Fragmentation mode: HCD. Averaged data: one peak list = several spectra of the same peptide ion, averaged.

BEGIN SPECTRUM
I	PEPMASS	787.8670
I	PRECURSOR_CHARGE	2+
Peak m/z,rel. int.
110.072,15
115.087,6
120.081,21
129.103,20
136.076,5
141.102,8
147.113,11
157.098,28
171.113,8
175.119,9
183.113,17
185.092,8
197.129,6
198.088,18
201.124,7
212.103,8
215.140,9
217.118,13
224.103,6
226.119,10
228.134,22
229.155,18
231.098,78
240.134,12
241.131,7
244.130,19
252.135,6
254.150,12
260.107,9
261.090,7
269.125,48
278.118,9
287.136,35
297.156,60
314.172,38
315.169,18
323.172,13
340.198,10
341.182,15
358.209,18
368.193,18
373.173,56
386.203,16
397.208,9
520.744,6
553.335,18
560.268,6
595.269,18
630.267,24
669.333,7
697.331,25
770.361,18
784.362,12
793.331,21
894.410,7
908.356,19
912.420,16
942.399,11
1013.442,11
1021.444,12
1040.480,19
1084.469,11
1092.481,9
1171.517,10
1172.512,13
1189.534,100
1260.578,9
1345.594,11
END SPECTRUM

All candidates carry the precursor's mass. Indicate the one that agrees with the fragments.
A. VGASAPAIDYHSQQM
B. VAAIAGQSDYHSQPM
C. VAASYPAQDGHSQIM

A, sequence VGASAPAIDYHSQQM. Matched fragment ions of the b and y series: 13 for A, 2 for B and 1 for C.

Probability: 0.99
What each peak is:
y2	278.12
y5	630.27
y6	793.33
y7	908.36
y8	1021.44
y9	1092.48
y10	1189.53
y10^2	595.27
y11	1260.58
b2	157.10
b3	228.13
b4	315.17
b5	386.20
y2-H2O	260.11
y2-NH3	261.09
y10-H2O	1171.52
y10-NH3	1172.51
b4-H2O	297.16
b5-H2O	368.19
a2	129.10
a5	358.21
internal APA	240.13
internal GASA	287.14
internal PAID	397.21
internal PAIDY	560.27
internal PAIDYH	697.33
immonium H	110.07
immonium Y	136.08